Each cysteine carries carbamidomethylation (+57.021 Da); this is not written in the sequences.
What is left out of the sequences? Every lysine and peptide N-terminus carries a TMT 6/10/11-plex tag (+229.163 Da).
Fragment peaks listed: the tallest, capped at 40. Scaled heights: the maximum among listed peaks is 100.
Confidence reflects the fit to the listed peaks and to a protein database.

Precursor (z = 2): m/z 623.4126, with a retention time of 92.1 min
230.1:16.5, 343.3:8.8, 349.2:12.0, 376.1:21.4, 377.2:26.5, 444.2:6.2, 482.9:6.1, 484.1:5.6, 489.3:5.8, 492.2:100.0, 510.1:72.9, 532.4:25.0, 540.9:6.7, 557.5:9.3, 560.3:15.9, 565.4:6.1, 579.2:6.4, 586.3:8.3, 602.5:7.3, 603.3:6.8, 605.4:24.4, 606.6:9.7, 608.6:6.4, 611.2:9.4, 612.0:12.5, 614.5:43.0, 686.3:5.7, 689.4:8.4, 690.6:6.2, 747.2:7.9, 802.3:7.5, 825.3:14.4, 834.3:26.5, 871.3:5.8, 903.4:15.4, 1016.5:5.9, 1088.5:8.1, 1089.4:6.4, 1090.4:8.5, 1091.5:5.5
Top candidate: LTLEALK, very high
Elemental formula: C52[13C]8H106N10[15N]2O15
Explained intensity: 23%
Cleavages seen: 6 of 6
Observed mass: 1244.811 Da
Residues whose order the peaks leave open: none
Annotation:
376.1	y1
489.3	y2
560.3	y3
689.4	y4
903.4	y6
343.3	b1
444.2	b2
557.5	b3
686.3	b4
614.5	prec-18^2

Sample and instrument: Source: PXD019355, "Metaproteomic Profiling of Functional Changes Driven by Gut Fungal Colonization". The origin of the sample is Mus musculus. Sample conditions: material: jejunal tissue. Proteolysis was carried out with trypsin. Acquisition details: instrument Orbitrap Fusion Lumos, fragmentation CID. Expect fragment mass errors of up to 0.5 m/z.